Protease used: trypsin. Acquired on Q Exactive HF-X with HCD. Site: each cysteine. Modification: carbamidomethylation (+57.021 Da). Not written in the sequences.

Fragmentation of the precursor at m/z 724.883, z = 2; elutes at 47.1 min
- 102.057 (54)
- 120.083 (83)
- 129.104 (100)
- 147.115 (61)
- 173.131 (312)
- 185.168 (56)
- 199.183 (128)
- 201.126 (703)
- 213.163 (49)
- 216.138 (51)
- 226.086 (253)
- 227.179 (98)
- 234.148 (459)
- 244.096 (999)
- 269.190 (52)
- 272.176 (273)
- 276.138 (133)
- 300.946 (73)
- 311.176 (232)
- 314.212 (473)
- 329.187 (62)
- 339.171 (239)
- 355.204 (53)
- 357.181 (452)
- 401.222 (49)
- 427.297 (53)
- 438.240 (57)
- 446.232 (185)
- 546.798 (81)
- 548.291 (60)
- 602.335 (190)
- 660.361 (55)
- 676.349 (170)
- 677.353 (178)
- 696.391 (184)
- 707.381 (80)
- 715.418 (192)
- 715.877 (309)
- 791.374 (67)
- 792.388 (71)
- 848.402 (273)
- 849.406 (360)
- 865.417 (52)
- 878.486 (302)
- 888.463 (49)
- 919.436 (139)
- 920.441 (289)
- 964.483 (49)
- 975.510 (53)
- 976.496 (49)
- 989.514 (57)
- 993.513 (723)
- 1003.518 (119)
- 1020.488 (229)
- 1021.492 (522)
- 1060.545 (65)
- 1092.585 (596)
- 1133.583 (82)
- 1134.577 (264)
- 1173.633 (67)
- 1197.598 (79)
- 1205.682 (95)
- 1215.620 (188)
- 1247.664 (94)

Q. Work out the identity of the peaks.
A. 147.115 y1 | 234.148 y2 | 446.232 y4 | 602.335 y5 | 715.418 y6 | 878.486 y7 | 993.513 y8 | 1092.585 y9 | 546.798 y9^2 | 660.361 y11^2 | 244.096 b2 | 357.181 b3 | 1215.620 b10 | 129.104 y1-H2O | 216.138 y2-H2O | 975.510 y8-H2O | 976.496 y8-NH3 | 226.086 b2-H2O | 339.171 b3-H2O | 438.240 b4-H2O | 1197.598 b10-H2O | 102.057 a1 | 329.187 a3 | 715.877 precursor-H2O^2 | 185.168 int(IV-CO) | 213.163 int(IV) | 548.291 int(DYLR)

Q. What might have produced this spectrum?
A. ENIVDYLRPDSK (confidence 0.99)

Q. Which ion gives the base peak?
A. m/z: 244.096 | Ion: b2 | Description: the first 2 residues (EN), charge 1+